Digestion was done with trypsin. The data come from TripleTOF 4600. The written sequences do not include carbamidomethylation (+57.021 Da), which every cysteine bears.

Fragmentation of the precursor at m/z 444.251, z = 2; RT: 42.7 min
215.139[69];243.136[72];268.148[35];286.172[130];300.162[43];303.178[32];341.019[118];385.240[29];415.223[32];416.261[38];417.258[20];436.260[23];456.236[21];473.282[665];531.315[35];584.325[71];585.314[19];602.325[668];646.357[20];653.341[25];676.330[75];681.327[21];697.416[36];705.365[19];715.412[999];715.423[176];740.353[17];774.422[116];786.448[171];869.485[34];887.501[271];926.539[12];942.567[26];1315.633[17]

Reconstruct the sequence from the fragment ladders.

Taking the precursor at m/z 444.251 with its charge of 2+, we get a neutral mass of 886.487 Da.

y series, reading in from the C-terminus, initial value water plus a proton (19.018):
y2 303.178: +284.160 = maybe Q + R; order not shown
y3 416.261: +113.083 = L/I
y4 473.282: +57.021 = G
y5 602.325: +129.043 = E
y6 715.412: +113.087 = L/I
y7 786.448: +71.036 = A
From the last y ion to the intact peptide (MH+): 101.05 = T

The b-ion series, read from the N-terminus, with a start of 1.007 (one proton):
b 286.172: +285.165 = maybe V + W; order not shown
b 415.223: +129.051 = E
b 585.314: +170.091 = maybe A + V, or G + L/I; order not shown
(MH+ - H2O) less the final b ion: 284.17 = maybe Q + R; order not shown

From these steps alone: TALEGL<284.160>. L is written for L/I.

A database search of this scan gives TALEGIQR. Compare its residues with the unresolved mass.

The gap of 284.160 is QR, calculated 284.160.
Total: 886.487 Da calculated, 886.487 Da from the precursor.

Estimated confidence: 0.99
Peak labels: 215.139 (internal-LE-CO), 243.136 (internal-LE), 286.172 (b3), 303.178 (y2), 415.223 (b4), 416.261 (y3), 473.282 (y4), 584.325 (y5-H2O), 585.314 (b6), 602.325 (y5), 715.412 (y6), 786.448 (y7)